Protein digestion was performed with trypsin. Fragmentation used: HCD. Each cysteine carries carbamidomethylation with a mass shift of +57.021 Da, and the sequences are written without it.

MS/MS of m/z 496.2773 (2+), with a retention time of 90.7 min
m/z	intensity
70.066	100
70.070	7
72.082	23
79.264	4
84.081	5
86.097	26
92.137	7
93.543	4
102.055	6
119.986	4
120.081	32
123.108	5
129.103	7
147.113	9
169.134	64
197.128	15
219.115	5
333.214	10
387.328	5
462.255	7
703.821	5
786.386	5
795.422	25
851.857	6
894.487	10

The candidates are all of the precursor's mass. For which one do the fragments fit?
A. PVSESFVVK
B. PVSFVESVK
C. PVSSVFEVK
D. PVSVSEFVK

Option: B; peptide: PVSFVESVK.

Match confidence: 99%
Annotated peaks: 70.066 -> P immonium; 72.082 -> V immonium; 84.081 -> K-NH3 immonium; 102.055 -> E immonium; 120.081 -> F immonium; 129.103 -> y1-H2O; 147.113 -> y1; 169.134 -> a2; 197.128 -> b2; 333.214 -> y3; 462.255 -> y4; 795.422 -> y7; 894.487 -> y8